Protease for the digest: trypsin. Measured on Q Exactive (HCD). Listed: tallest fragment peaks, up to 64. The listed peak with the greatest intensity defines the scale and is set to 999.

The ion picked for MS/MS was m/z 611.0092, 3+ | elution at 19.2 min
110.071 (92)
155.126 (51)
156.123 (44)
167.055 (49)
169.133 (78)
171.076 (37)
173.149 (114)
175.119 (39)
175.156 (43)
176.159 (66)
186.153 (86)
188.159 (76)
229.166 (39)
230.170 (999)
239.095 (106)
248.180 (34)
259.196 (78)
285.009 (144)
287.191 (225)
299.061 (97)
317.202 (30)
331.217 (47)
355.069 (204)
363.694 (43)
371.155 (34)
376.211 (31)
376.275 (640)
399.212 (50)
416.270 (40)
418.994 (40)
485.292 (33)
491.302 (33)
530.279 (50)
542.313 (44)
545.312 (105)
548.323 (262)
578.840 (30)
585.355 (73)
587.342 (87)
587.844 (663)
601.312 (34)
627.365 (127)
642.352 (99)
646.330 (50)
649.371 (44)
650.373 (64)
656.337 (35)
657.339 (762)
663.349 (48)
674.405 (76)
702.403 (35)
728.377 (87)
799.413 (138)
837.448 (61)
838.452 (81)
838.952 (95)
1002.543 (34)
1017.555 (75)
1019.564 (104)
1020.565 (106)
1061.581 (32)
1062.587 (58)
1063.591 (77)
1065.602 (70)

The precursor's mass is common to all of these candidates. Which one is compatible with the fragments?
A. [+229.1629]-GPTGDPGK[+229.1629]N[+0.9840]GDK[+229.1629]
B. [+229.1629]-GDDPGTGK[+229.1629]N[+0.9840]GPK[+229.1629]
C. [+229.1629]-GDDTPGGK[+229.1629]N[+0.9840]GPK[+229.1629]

Answer: A, [+229.1629]-GPTGDPGK[+229.1629]N[+0.9840]GDK[+229.1629].

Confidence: 99%
Peaks accounted for:
cleaved tag 230.170
a1 259.196
b1 287.191
internal PTGD 371.155
y1 376.275
b3 485.292
y2 491.302
b4 542.313
y3 548.323
y7-H2O^2 578.840
y7^2 587.844
internal DPGK[+229.1629] 627.365
b9^2 642.352
y4-NH3 646.330
b5 657.339
y4 663.349
b11^2 728.377
internal PGK[+229.1629]N[+0.9840]GD 799.413